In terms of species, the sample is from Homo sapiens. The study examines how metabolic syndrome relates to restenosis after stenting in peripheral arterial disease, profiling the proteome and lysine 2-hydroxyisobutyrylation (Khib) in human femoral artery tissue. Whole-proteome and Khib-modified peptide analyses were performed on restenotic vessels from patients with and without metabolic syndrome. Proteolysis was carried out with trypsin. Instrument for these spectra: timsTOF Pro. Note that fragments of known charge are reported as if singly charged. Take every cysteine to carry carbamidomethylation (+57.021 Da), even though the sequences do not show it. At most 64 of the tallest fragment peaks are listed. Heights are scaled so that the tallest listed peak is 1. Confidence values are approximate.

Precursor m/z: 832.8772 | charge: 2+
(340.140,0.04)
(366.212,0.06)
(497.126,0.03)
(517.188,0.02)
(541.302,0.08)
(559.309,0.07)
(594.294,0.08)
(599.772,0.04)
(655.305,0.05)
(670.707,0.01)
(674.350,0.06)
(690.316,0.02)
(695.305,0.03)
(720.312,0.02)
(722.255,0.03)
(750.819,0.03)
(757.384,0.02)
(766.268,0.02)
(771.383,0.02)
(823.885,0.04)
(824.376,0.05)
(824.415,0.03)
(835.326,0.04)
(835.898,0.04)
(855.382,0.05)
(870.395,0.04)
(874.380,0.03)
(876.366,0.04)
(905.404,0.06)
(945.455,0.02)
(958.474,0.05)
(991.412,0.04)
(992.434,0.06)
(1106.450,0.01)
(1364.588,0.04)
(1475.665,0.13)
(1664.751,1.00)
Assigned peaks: precursor 1664.751, b_5-H2O 541.302, b_5 559.309, precursor-NH3^2 824.376, y_7 835.326, precursor-H2O^2 823.885, y_9 991.412, b_13^2 695.305, b_14-H2O^2 750.819, y_6 720.312, b_9 945.455, y_10 1106.450
Best candidate: STLKEDVGDEGEEEK
Conf.: probable, 90%
Next best: none found
Monoisotopic mass: 1663.7425 Da
Explained intensity: 58%
Cleavages seen: 5 of 14
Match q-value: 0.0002
Taxon: Homo sapiens
Observed mass: 1663.740 Da
Residues whose order the peaks leave open: S1-E5, V7-G8, E10-E13, E14-K15